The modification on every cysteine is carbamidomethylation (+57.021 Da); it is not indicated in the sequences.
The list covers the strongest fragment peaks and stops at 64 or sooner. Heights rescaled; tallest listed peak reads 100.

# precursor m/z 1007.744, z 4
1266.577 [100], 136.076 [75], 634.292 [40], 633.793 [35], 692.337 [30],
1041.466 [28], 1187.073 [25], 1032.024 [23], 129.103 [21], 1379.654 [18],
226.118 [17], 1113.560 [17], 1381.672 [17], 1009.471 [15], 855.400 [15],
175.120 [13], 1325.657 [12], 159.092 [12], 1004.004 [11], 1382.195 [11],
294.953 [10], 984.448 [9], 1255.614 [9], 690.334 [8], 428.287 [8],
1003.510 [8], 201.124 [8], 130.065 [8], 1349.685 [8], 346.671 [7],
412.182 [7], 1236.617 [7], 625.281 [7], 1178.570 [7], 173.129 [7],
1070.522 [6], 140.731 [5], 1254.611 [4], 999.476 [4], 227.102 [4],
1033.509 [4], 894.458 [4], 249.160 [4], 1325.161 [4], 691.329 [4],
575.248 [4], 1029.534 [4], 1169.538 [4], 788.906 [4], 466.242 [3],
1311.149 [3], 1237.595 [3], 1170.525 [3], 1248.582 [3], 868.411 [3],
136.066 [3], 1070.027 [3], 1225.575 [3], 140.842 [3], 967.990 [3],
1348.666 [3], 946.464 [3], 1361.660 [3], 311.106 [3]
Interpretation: SIKVEGGTWAVYERPNFAGYM(+15.99)YILPQGEYPEYQR
ID confidence: almost certain
Monoisotopic mass: 4026.9251 Da; Share of listed intensity explained: 75%; Cleavages seen: 18 of 33; Protein's organism: Homo sapiens; Measured neutral mass: 4026.947 Da; Peptide ends: one end was not made by the enzyme; Stretches of unproven order: S1-I2, K3-V4, E5-A10, V11-R14, P15-N16, Y22-I23, P25-Q26, P30-E31, Y32-Q33
Explained peaks: 136.076 (immonium Y), 159.092 (immonium W), 173.129 (a(2)), 175.120 (y(1)), 201.124 (b(2)), 226.118 (int PQ), 227.102 (int PE), 311.106 (int YM(+15.99)), 346.671 (y(5)(2+)), 412.182 (int PQGE), 428.287 (b(4)), 466.242 (y(3)), 575.248 (int PQGEY), 625.281 (y(10)-NH3(2+)), 633.793 (y(10)(2+)), 634.292 (y(10)(2+) iso1), 690.334 (y(11)(2+)), 692.337 (y(5)), 788.906 (b(14)(2+)), 855.400 (y(6)), 894.458 (b(16)(2+)), 967.990 (b(17)(2+)), 984.448 (y(7)), 1003.510 (b(18)(2+)), 1004.004 (b(18)(2+) iso1), 1029.534 (b(10)), 1032.024 (b(19)(2+)), 1041.466 (y(8)), 1113.560 (b(20)(2+)), 1178.570 (b(21)-NH3(2+)), 1187.073 (b(21)(2+)), 1266.577 (y(10)), 1361.660 (y(11)-H2O), 1379.654 (y(11))

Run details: This sample is of Homo sapiens origin. Lens regions homogenized and split into water-soluble, urea-soluble and urea-insoluble fractions; reduced, alkylated, trypsin-digested, STAGE-tip cleaned; nanoLC C18 90-min gradient, Q Exactive Plus, data-dependent HCD MS/MS. Sample conditions: material: lens fiber cells; extract: urea-insoluble fraction; lens region: inner nucleus. Proteolysis was carried out with trypsin. Peptides were fragmented with HCD.